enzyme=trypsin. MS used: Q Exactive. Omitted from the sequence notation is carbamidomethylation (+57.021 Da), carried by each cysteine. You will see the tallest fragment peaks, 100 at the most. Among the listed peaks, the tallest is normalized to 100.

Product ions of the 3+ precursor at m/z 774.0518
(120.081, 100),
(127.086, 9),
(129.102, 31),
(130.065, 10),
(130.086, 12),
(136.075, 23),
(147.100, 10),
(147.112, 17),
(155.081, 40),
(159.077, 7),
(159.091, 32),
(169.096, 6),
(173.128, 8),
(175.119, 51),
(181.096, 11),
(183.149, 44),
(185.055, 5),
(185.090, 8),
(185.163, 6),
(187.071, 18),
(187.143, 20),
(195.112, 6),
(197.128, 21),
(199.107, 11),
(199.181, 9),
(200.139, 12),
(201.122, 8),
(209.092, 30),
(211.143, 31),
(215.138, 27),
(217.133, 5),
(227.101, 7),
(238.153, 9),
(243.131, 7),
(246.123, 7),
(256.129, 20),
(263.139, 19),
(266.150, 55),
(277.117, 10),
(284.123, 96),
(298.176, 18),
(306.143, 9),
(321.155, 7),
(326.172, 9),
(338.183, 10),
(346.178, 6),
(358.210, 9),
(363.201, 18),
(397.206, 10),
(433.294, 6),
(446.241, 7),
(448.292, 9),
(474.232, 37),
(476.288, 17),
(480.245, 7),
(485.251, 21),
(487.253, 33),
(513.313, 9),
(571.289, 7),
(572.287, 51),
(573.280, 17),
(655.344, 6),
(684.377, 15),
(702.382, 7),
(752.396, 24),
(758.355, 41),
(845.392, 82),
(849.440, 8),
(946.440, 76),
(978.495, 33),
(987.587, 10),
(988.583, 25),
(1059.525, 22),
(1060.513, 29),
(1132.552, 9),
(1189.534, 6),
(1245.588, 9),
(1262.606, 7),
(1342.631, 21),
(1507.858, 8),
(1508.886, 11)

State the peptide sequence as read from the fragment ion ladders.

Charge 3+ and m/z 774.0518 put the neutral mass of the precursor at 2319.134 Da.

y series, read from the C-terminus, starting from water plus a proton (19.018):
y1 175.119: +156.101 = R
y2 338.183: +163.064 = Y
y3 485.251: +147.068 = F
y4 572.287: +87.036 = S
y5 758.355: +186.068 = W
y6 845.392: +87.037 = S
y7 946.440: +101.048 = T
y8 1059.525: +113.085 = L/I
y(n) 1245.588: +186.063 = possibly W, or A + D, or E + G
y(n) 1342.631: +97.043 = P
From the final y ion to the whole peptide (MH+): 977.51 = residues left unassigned

The b ladder begins at 1.007 (a proton) and is read from the N-terminus:
b2 227.101: +226.094 = possibly E + P
b(n) 702.382: +475.281 = residues left unassigned
b(n) 849.440: +147.058 = F
b(n) 978.495: +129.055 = E
b(n) 1132.552: +154.057 = possibly G + P

b 1132.552 plus y 1245.588 differs from the neutral mass plus two protons by 56.99 = G
b 1132.552 plus y 1059.525 differs from the neutral mass plus two protons by 129.07 = E

What the steps support is [226.094][475.281]FEPGELTSWSFYR; they leave the rest open. Mass does not tell L from I, so L stands for either.

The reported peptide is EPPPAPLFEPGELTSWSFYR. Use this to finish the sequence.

226.094: EP, 226.095 by calculation
475.281: PPAPL, 475.279 by calculation
Peptide mass: 2319.121 Da (calculated).

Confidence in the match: firm, 99%
Annotated peaks:
| m/z | ion |
|---|---|
| 120.081 | F immonium |
| 284.123 | internal-EPG |
| 845.392 | y6 |
| 946.440 | y7 |
| 266.150 | internal-PPA |
| 175.119 | y1 |
| 572.287 | y4 |
| 183.149 | internal-PL-CO |
| 758.355 | y5 |
| 155.081 | internal-PG |
| 474.232 | b5-H2O |
| 978.495 | b9 |
| 487.253 | internal-PLFE |
| 159.091 | W immonium |
| 211.143 | internal-PL |
| 209.092 | b2-H2O |
| 215.138 | internal-LT |
| 136.075 | Y immonium |
| 1059.525 | y8 |
| 197.128 | internal-LT-H2O |
| 1342.631 | y11 |
| 485.251 | y3 |
| 187.143 | internal-LT-CO |
| 363.201 | internal-PPPA |
| 187.071 | internal-GE |
| 476.288 | internal-PPAPL |
| 684.377 | b7-H2O |
| 199.107 | a2 |
| 397.206 | internal-PGEL |
| 338.183 | y2 |
| 277.117 | internal-FE |
| 1132.552 | b11 |
| 127.086 | internal-PG-CO |
| 306.143 | b3-H2O |
| 358.210 | internal-PLF |
| 1245.588 | y10 |
| 849.440 | b8 |
| 159.077 | internal-GE-CO |
| 227.101 | b2 |
| 321.155 | y2-NH3 |
| 702.382 | b7 |
| 571.289 | b6-H2O |
| 243.131 | y3 2+ |
| 655.344 | internal-PAPLFE |
| 169.096 | internal-PA |
| 195.112 | internal-PP |